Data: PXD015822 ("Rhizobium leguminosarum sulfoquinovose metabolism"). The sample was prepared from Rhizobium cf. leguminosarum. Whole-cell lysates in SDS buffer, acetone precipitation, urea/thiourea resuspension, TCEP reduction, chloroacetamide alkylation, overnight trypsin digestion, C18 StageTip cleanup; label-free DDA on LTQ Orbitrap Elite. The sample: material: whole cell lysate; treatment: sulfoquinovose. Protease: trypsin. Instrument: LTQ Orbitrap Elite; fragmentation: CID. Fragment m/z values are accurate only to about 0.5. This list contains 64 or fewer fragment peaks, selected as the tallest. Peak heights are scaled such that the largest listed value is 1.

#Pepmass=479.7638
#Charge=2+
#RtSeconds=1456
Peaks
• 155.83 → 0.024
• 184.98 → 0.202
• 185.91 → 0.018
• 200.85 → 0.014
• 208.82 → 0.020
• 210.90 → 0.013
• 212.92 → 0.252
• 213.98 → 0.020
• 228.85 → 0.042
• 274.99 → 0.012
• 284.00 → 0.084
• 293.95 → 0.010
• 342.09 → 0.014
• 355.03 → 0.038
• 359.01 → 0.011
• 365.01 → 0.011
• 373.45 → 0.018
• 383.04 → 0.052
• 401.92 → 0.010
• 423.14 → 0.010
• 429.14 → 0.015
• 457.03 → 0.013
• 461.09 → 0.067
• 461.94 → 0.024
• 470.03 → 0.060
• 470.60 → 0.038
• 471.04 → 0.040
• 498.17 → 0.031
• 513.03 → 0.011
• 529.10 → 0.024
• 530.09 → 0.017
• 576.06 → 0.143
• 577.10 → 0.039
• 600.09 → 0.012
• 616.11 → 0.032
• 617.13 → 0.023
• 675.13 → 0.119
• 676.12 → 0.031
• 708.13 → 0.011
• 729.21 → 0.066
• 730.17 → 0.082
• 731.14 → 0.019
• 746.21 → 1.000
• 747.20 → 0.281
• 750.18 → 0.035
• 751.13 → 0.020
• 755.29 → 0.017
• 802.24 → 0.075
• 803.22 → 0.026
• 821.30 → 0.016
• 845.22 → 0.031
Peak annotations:
mz,ion
184.98,a2
212.92,b2
284.00,b3
355.03,a4
383.04,b4
461.09,y5
461.94,y5 iso1
470.60,precursor-H2O²⁺
498.17,b5
576.06,y6
577.10,y6 iso1
675.13,y7
676.12,y7 iso1
729.21,y8-NH3
746.21,y8
747.20,y8 iso1
845.22,y9
Best match: LVAVDGEAGK
Conf.: very strong, 99%
Elemental formula: C41H71N11O15 | Monoisotopic mass: 957.5131 Da | Matched intensity: 76%